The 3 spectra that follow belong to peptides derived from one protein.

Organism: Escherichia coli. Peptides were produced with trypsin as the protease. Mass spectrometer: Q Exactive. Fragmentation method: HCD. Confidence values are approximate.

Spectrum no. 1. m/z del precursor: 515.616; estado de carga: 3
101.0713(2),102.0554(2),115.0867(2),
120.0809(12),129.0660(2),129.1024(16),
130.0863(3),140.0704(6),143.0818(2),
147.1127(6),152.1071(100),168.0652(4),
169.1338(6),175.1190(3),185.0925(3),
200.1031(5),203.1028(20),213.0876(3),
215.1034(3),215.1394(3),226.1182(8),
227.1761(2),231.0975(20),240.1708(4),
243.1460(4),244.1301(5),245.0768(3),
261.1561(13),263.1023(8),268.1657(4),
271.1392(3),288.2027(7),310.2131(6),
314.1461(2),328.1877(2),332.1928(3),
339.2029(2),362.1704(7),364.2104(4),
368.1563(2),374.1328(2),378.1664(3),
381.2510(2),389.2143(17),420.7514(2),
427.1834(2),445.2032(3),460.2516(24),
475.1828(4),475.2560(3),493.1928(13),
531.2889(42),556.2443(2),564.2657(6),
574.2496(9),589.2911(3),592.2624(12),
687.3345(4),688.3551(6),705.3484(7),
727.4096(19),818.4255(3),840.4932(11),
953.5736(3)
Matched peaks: 147.11 is y1, 261.16 is y2, 332.19 is y3, 389.21 is y4, 460.25 is y5, 531.29 is y6, 727.41 is y7, 364.21 is y7^2+, 840.49 is y8, 420.75 is y8^2+, 953.57 is y9, 231.10 is b2, 378.17 is b3, 493.19 is b4, 592.26 is b5, 705.35 is b6, 818.43 is b7, 129.10 is y1-H2O, 130.09 is y1-NH3, 243.15 is y2-H2O, 244.13 is y2-NH3, 213.09 is b2-H2O, 475.18 is b4-H2O, 574.25 is b5-H2O, 687.33 is b6-H2O, 203.10 is a2, 564.27 is a5, 101.07 is internal-AG-CO, 115.09 is internal-AA-CO, 129.07 is internal-AG, 143.08 is internal-AA, 200.10 is internal-AAG, 215.10 is internal-DV, 227.18 is internal-IL, 240.17 is internal-K[Crotonyl]A-CO, 263.10 is internal-FD, 268.17 is internal-K[Crotonyl]A, 271.14 is internal-AAGA, 310.21 is internal-LK[Crotonyl], 314.15 is internal-AGAN, 328.19 is internal-DVI, 339.20 is internal-K[Crotonyl]AA, 362.17 is internal-FDV, 381.25 is internal-LK[Crotonyl]A, 475.26 is internal-FDVI, 102.06 is Imm-E, 120.08 is Imm-F
Putative peptide: TEFDVILK[Crotonyl]AAGANK
Assignment confidence: firm

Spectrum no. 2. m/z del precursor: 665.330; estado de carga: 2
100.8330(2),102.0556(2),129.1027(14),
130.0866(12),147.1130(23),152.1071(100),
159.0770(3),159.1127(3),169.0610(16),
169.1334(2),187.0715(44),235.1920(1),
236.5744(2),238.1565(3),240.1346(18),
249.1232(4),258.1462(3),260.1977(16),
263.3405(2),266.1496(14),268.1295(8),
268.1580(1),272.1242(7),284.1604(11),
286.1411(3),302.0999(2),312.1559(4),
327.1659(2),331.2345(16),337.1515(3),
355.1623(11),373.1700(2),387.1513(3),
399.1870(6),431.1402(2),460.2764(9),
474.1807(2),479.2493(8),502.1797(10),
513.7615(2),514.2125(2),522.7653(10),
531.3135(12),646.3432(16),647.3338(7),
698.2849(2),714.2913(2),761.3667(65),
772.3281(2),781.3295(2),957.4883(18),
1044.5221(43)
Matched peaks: 147.11 is y1, 260.20 is y2, 331.23 is y3, 460.28 is y4, 531.31 is y5, 646.34 is y6, 761.37 is y7, 957.49 is y8, 479.25 is y8^2+, 1044.52 is y9, 522.77 is y9^2+, 187.07 is b2, 286.14 is b3, 373.17 is b4, 129.10 is y1-H2O, 130.09 is y1-NH3, 513.76 is y9-H2O^2+, 169.06 is b2-H2O, 268.13 is b3-H2O, 355.16 is b4-H2O, 781.33 is b7-H2O, 102.06 is a1, 159.08 is a2, 258.15 is a3, 266.15 is internal-SK[Crotonyl]-H2O, 272.12 is internal-AEA, 284.16 is internal-SK[Crotonyl], 302.10 is internal-DDA, 312.16 is internal-K[Crotonyl]D, 387.15 is internal-DAEA, 399.19 is internal-SK[Crotonyl]D, 431.14 is internal-DDAE, 514.21 is internal-SK[Crotonyl]DD
Putative peptide: EGVSK[Crotonyl]DDAEALK
Assignment confidence: firm

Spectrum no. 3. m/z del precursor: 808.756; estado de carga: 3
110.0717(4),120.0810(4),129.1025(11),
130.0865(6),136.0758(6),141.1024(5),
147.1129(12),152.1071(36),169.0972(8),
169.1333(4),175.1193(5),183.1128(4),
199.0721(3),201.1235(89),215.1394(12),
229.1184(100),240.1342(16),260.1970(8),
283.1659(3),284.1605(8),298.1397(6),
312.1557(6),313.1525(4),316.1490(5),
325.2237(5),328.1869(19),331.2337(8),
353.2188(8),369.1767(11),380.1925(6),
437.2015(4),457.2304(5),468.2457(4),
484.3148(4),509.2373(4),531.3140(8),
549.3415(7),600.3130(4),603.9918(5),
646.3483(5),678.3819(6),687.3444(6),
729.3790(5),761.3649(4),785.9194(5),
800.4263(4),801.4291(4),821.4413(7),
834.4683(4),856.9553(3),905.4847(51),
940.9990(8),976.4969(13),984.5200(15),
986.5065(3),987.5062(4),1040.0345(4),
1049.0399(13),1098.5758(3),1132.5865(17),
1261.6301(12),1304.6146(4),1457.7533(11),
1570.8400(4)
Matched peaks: 147.11 is y1, 260.20 is y2, 331.23 is y3, 531.31 is y5, 761.36 is y7, 976.50 is y9, 1132.59 is y11, 1261.63 is y12, 1457.75 is y13, 729.38 is y13^2+, 1570.84 is y14, 785.92 is y14^2+, 821.44 is y15^2+, 856.96 is y16^2+, 905.48 is y17^2+, 941.00 is y18^2+, 984.52 is y19^2+, 1049.04 is y20^2+, 1098.58 is y21^2+, 229.12 is b2, 328.19 is b3, 457.23 is b4, 129.10 is y1-H2O, 130.09 is y1-NH3, 1040.03 is y20-H2O^2+, 201.12 is a2, 141.10 is internal-AP-CO, 169.10 is internal-AP, 240.13 is internal-APA, 298.14 is internal-VES-H2O, 316.15 is internal-VES, 353.22 is internal-PAAL, 549.34 is internal-PAALK[Crotonyl], 678.38 is internal-PAALK[Crotonyl]E
Putative peptide: DLVESAPAALK[Crotonyl]EGVSKDDAEALK
Assignment confidence: firm

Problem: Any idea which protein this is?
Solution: Large ribosomal subunit protein bL12 (rplL, P0A7K4).

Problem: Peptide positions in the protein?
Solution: TEFDVILKAAGANK (53-66), DLVESAPAALKEGVSKDDAEALK (86-108), EGVSKDDAEALK (97-108).

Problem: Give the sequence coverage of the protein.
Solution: 37 of 121 amino acid residues (31%).